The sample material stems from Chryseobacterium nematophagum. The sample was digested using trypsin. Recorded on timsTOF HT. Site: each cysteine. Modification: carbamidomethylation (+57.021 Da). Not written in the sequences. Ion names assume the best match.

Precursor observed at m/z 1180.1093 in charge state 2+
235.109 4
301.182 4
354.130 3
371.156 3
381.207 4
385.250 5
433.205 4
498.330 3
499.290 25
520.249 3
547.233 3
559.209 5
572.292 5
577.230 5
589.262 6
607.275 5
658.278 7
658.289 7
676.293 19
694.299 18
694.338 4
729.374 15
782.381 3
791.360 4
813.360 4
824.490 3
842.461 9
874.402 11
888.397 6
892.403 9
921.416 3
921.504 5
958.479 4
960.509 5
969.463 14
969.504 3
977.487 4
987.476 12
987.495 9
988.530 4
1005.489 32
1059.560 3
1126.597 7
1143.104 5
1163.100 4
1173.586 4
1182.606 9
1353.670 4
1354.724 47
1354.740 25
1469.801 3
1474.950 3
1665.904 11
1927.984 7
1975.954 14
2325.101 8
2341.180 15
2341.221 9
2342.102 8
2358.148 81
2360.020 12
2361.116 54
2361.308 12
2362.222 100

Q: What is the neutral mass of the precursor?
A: 2358.204 Da; that is (m/z − 1.00728) times 2.

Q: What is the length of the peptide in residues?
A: The peptide is 23 residues long.

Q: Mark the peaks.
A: 301.182 is y3+, 499.290 is y5+, 729.374 is y7+, 842.461 is y8+, 1354.724 is y13+, 1665.904 is y16+, 433.205 is b4+, 520.249 is b5+, 607.275 is b6+, 694.299 is b7+, 791.360 is b8+, 892.403 is b9+, 1005.489 is b10+, 589.262 is b6-H2O+, 676.293 is b7-H2O+, 874.402 is b9-H2O+, 987.476 is b10-H2O+, 977.487 is a10+

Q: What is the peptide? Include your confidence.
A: {"VDAFSSSPTIPSSQLITEPTPGK": "99%"}

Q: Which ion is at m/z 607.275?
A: The m/z 607.275 peak is b6+, meaning the first 6 residues (VDAFSS), charge 1+.

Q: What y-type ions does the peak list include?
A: y3, y5, y7, y8, y13 and y16.